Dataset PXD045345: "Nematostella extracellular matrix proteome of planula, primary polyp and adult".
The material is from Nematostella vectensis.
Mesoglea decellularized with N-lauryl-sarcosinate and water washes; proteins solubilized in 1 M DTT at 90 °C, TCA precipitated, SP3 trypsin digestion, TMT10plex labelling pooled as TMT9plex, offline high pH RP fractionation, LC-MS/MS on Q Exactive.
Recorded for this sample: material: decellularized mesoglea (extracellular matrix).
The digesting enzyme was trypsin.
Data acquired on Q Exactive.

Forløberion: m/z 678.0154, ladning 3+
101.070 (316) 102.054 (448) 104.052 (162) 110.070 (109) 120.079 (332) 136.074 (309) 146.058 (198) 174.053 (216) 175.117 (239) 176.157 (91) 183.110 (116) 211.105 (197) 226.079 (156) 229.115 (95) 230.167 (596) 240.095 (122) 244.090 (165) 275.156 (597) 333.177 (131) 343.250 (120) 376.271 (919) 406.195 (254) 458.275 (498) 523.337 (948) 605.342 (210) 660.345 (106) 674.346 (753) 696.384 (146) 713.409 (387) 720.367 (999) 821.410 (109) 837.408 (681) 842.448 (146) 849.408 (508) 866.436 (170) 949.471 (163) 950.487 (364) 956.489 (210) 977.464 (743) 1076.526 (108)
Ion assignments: [(101.070, "imm(Q)"), (102.054, "imm(E)"), (120.079, "imm(F)"), (226.079, "int. NE-H2O"), (230.167, "tag ion"), (244.090, "int. NE"), (343.250, "b1"), (376.271, "y1"), (458.275, "b2"), (523.337, "y2"), (605.342, "b3"), (696.384, "y3-NH3"), (713.409, "y3"), (720.367, "b4"), (821.410, "a5"), (842.448, "y4"), (849.408, "b5"), (949.471, "a6"), (956.489, "y5"), (977.464, "b6"), (1076.526, "b7")]
Candidate: [+229.1629]-LDFDEQVNEW[+3.9949]FK[+229.1629]
How sure: 0.90
Modified residues: a TMT 6/10/11-plex tag on the N-terminus, oxidation to kynurenine on W10 and a TMT 6/10/11-plex tag on K12
Molecular formula: C88[13C]8H140N18[15N]2O28
Theoretical neutral mass: 2031.0355 Da
Intensity explained: 63%
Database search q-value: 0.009
Source protein: Hsp70-interacting protein N-terminal domain-containing protein (NEMVEDRAFT_v1g79755, A7RFM8)
Protein's organism: Nematostella vectensis
Order not fixed by the main ion series: none